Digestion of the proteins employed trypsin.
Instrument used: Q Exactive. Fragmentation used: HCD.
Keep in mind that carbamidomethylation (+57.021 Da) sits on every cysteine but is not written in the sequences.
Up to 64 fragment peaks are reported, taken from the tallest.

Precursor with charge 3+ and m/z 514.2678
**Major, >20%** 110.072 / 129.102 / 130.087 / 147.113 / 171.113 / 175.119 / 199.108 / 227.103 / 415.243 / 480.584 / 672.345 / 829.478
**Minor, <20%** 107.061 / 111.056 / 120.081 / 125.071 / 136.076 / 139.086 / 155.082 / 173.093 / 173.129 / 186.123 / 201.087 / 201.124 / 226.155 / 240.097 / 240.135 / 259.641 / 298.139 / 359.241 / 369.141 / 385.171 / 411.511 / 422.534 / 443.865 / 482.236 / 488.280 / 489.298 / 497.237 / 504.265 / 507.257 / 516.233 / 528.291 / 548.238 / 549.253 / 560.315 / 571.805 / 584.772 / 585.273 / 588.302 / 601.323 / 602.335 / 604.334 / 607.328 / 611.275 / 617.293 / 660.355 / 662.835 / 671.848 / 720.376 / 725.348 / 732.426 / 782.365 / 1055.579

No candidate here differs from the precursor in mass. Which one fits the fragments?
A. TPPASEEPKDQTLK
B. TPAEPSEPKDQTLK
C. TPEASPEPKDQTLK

C: TPEASPEPKDQTLK. Matched b and y fragment ions: 9 for A, 10 for B and 13 for C.

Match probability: 99%
Assignments:
- 129.102: y1-18
- 480.584: y13^3
- 415.243: y7^2
- 147.113: y1
- 199.108: b2
- 829.478: y7
- 130.087: y1-17
- 672.345: y12^2 13C
- 171.113: a2
- 607.328: y11^2
- 528.291: y9^2
- 671.848: y12^2
- 571.805: y10^2
- 604.334: y5
- 662.835: y12-18^2
- 720.376: y13^2
- 298.139: PEA internal
- 1055.579: y9
- 385.171: PEAS internal
- 489.298: y4
- 732.426: y6